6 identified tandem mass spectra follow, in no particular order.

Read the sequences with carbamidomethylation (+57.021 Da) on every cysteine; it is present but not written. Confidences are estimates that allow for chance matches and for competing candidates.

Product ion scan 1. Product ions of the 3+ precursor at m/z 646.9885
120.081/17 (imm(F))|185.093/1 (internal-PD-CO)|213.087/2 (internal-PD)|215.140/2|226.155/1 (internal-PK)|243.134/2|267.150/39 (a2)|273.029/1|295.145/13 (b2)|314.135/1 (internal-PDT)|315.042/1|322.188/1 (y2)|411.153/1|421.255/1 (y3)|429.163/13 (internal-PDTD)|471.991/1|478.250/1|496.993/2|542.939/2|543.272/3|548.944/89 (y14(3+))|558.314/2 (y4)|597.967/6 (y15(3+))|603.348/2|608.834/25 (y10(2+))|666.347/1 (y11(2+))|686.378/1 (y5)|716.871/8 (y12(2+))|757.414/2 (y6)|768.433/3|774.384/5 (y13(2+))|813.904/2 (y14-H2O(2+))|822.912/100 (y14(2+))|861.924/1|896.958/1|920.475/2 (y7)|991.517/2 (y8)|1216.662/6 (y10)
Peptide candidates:
#1 FFPDTDPKAYAQHVFR (99%)
Intensity explained: 93%
Cleavages seen: 13 of 15
Source protein: Recoverin (RCVRN, P35243)
Order taken from the database: P7-K8, F15-R16

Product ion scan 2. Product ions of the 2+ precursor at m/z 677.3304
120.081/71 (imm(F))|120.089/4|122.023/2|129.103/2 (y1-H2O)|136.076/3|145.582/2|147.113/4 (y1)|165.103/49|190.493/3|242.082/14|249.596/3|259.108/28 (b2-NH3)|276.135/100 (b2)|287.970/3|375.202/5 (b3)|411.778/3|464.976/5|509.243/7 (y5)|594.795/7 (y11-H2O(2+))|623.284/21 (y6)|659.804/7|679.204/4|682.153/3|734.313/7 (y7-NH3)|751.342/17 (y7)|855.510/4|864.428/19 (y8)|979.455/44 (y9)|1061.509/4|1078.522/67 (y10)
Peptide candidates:
#1 FQVDLQNGSSMK (99%)
Intensity explained: 78%
Cleavages seen: 7 of 11
Source protein: Galectin-8 (LGALS8, O00214)
Order taken from the database: F1-Q2, G8-M11

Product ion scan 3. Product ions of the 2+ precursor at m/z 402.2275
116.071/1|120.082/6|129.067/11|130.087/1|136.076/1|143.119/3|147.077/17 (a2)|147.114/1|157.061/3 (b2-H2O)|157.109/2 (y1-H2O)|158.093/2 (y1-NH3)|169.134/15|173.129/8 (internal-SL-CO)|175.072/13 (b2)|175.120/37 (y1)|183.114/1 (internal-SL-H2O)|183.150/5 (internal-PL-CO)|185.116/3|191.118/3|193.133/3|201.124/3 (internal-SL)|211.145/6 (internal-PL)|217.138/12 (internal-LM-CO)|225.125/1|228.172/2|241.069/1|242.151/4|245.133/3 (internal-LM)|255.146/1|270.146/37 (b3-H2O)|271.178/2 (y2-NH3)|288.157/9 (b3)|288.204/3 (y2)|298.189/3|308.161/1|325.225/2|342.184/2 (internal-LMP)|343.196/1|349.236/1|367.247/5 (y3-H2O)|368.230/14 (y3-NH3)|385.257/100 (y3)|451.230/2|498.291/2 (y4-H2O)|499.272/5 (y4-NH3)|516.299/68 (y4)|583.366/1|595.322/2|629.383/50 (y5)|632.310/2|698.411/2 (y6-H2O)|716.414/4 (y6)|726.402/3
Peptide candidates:
#1 SSLMPLR (99%)
Intensity explained: 85%
Cleavages seen: 6 of 6
Source protein: Solute carrier family 2, facilitated glucose transporter member 12 (SLC2A12, Q8TD20)
Order taken from the database: none

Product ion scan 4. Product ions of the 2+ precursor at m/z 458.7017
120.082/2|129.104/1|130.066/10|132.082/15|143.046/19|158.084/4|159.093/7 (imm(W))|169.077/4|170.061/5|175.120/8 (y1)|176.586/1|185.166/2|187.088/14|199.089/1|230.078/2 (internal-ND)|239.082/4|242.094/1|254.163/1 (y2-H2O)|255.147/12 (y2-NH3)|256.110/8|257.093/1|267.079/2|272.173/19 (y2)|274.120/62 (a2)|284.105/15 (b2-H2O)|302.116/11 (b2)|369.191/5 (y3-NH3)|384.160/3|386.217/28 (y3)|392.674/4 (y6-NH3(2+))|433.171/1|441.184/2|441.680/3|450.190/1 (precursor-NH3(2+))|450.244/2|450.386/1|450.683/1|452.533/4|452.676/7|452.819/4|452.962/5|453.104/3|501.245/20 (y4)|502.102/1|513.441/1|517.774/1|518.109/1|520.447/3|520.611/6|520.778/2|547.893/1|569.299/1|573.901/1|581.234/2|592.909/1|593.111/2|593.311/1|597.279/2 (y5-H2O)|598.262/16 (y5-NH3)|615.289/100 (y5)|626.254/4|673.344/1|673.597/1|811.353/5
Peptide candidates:
#1 DWNDNPR (99%)
Intensity explained: 65%
Cleavages seen: 5 of 6
Source protein: Growth/differentiation factor 3 (GDF3, Q9NR23)
Order taken from the database: D1-W2

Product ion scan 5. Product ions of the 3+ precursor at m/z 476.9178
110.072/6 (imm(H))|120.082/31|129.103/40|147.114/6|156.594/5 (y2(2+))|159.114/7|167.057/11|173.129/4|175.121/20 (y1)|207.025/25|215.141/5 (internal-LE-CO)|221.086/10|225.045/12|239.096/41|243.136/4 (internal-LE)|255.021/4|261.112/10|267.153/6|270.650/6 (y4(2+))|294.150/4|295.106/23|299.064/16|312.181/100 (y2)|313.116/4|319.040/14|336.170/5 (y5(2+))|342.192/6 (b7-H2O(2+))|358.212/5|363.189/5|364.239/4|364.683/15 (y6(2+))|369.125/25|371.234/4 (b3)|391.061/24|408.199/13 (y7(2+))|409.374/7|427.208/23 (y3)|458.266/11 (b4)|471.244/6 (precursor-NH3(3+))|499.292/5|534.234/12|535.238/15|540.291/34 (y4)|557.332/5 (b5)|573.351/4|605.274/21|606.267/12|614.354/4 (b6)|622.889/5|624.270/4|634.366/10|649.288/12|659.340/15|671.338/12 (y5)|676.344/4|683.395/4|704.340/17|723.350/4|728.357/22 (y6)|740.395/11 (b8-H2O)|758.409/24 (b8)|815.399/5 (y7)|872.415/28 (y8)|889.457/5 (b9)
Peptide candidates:
#1 KLESVGSGMLDHR (99%)
Intensity explained: 44%
Cleavages seen: 10 of 12
Source protein: Amyloid-beta A4 precursor protein-binding family A member 2 (APBA2, Q99767)
Order taken from the database: K1-E3

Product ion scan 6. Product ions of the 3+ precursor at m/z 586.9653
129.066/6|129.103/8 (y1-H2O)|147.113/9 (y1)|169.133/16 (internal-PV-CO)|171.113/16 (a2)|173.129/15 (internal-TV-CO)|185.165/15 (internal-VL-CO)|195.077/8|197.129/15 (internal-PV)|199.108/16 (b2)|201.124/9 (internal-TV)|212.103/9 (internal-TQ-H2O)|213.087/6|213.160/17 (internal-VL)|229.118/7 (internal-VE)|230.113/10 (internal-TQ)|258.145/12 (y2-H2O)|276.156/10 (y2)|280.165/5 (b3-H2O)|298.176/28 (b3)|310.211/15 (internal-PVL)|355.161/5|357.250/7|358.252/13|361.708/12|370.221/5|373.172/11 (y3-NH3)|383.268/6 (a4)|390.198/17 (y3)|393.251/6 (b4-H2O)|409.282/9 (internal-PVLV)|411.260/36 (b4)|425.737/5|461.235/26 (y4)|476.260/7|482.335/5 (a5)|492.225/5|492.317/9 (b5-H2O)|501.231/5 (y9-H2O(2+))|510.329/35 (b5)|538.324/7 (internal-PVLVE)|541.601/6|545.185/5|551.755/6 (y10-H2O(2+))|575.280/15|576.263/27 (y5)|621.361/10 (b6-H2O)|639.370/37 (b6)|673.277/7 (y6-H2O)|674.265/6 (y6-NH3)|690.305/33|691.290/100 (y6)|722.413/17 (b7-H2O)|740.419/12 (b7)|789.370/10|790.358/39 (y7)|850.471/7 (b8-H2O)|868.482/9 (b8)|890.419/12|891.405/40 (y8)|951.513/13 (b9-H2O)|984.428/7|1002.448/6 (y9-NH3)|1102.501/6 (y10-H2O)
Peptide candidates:
#1 TPVLVETQTVDN[+0.9840]ANEK (98%)
Intensity explained: 82%
Cleavages seen: 14 of 15
Source protein: IQ domain-containing protein F1 (IQCF1, Q8N6M8)
Order taken from the database: T1-P2

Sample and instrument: The sample was obtained from Homo sapiens. The peptides come from proteins digested with trypsin. Acquired with HCD fragmentation.